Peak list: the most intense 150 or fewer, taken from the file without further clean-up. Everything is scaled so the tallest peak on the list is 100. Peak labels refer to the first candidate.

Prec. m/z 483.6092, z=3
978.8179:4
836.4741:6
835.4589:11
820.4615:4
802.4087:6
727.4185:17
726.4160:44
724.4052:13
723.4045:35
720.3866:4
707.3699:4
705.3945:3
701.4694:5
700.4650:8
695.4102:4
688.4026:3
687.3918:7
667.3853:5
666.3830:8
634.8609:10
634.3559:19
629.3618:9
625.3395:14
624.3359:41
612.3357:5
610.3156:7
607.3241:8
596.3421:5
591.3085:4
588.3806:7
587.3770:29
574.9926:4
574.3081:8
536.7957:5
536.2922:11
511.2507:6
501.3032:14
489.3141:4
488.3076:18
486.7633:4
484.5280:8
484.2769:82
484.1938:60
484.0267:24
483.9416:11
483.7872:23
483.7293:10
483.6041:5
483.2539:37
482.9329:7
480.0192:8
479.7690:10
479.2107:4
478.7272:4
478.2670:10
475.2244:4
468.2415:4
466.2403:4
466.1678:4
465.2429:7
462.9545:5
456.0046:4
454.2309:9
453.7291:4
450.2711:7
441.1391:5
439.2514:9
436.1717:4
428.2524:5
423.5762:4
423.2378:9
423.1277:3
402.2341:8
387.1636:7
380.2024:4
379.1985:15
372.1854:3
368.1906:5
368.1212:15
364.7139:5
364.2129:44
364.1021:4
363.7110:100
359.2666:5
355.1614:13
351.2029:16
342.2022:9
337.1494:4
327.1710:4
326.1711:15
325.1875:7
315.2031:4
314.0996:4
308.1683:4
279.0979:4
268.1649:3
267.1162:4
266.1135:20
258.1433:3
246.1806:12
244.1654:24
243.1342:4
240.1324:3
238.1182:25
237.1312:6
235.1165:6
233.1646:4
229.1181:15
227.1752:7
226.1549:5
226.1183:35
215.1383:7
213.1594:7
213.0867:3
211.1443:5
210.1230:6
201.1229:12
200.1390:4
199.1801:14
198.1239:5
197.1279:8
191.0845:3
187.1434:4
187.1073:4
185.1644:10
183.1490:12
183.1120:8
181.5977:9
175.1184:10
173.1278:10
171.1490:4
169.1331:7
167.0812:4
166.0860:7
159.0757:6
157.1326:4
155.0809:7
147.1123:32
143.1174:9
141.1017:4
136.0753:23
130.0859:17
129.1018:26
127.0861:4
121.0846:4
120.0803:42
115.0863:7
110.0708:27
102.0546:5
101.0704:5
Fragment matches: 147.1123 (y1), 244.1654 (y2), 315.2031 (y3), 402.2341 (y4), 501.3032 (y5), 629.3618 (y6), 726.4160 (y7), 363.7110 (y7^2), 211.1443 (b2), 268.1649 (b3), 468.2415 (b5), 624.3359 (b7), 723.4045 (b8), 820.4615 (b9), 129.1018 (y1-H2O), 130.0859 (y1-NH3), 226.1549 (y2-H2O), 612.3357 (y6-NH3), 705.3945 (b8-H2O), 183.1490 (a2), 596.3421 (a7), 695.4102 (a8), 226.1183 (internal PGA), 240.1324 (internal VSA-H2O), 258.1433 (internal VSA), 325.1875 (internal VPQ), 355.1614 (internal PGAE), 454.2309 (internal PGAEV), 483.2539 (internal PQVSA), 511.2507 (internal PGAEVG), 101.0704 (immonium Q), 102.0546 (immonium E), 364.2129 (y7^2 M+1), 364.7139 (y7^2 M+2), 625.3395 (b7 M+1), 724.4052 (b8 M+1), 727.4185 (y7 M+1)
Putative peptide: LPGAEVGVPQVSAPK [99%]
Formula: C65H109N17O20 | Error: +1.6 ppm | Matched intensity: 37% | Backbone bonds with an ion: 11 of 14 | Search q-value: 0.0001 | Protein match: Periaxin (PRX, Q9BXM0) | Organism: Homo sapiens | Measured neutral mass: 1447.806 Da | Order not fixed by the main ion series: L1-P2, A4-E5, V6-G7

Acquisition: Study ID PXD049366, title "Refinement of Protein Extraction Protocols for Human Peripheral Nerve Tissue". Derived from Homo sapiens. Sample conditions: material: sural nerve tissue, fresh frozen; extract: RIPA buffer then 8 M urea, Bullet Blender; dose: 10000 µg tissue. The digestion used trypsin. Acquisition: HCD on Orbitrap Eclipse.